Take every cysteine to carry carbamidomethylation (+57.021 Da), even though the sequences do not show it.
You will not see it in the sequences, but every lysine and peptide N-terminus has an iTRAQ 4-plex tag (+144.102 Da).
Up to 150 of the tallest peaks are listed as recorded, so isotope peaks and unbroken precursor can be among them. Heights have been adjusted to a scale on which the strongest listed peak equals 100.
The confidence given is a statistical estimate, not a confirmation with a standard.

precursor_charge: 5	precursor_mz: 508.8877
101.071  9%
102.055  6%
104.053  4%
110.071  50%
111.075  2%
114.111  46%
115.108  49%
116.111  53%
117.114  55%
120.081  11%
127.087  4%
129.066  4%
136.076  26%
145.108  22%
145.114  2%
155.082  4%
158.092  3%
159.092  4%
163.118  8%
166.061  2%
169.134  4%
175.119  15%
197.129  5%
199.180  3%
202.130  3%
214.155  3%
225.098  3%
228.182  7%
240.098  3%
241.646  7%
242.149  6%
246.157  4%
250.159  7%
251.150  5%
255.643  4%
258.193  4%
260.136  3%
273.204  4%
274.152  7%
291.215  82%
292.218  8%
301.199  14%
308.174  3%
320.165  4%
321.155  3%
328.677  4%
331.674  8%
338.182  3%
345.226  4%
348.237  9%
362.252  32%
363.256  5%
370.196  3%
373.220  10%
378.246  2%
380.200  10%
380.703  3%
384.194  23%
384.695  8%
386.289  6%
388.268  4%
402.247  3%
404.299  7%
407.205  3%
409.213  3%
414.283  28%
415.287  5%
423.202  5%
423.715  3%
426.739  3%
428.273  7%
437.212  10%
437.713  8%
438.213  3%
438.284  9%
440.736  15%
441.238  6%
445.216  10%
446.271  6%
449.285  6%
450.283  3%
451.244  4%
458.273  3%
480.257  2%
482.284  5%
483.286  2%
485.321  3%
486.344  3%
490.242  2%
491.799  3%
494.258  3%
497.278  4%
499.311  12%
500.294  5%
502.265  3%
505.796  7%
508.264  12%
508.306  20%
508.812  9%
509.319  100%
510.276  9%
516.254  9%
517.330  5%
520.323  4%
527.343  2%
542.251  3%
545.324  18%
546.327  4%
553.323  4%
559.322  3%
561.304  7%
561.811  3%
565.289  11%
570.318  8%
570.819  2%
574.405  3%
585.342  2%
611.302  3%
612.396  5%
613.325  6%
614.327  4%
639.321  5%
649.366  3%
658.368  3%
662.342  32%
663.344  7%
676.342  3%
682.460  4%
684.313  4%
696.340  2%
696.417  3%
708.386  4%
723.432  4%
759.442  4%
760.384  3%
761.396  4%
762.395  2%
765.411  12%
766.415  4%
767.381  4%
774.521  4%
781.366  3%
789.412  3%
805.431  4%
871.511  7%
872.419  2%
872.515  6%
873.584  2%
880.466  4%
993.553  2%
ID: EVHEQLLQLHSTQLQLHAK - near certain
PTMs: only the fixed ones
Molecular formula: C107[13C]6H186N32[15N]2O32
Theoretical neutral mass: 2539.4114 Da
Precursor mass error: -3.7 ppm
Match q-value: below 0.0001
From protein: Golgi-associated PDZ and coiled-coil motif-containing protein (Gopc, Q8BH60)
Position in protein: 119-137
Taxon: Mus musculus
Precursor neutral mass: 2539.402 Da
Interpreted peaks: 291.22 = y1, 117.11 = reporter, 116.11 = reporter, 110.07 = immonium H, 115.11 = reporter, 114.11 = reporter, 362.25 = y2, 384.19 = b5++, 145.11 = cleaved tag, 440.74 = b6++, 499.31 = y3, 373.22 = b2, 101.07 = immonium Q, 292.22 = y1 13C, 384.70 = b5++ 13C, 561.30 = b8++, 241.65 = y3-NH3++, 274.15 = b1, 250.16 = y3++, 102.06 = immonium E, 441.24 = b6++ 13C, 363.26 = y2 13C, 482.28 = a3, 612.40 = y4, 639.32 = b4, 255.64 = b3++, 345.23 = a2, 320.17 = b4++, 497.28 = b7++, 246.16 = a1, 880.47 = b6, 723.43 = y5-NH3, 273.20 = y1-H2O, 767.38 = b5, 338.18 = LHS internal, 561.81 = b8++ 13C, 585.34 = y9++, 483.29 = a3 13C, 993.55 = b7, 111.08 = immonium H 13C

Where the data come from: Species of origin: Mus musculus. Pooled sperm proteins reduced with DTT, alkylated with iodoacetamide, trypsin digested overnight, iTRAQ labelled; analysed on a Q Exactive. Protein digestion was performed with trypsin. Instrument: Q Exactive.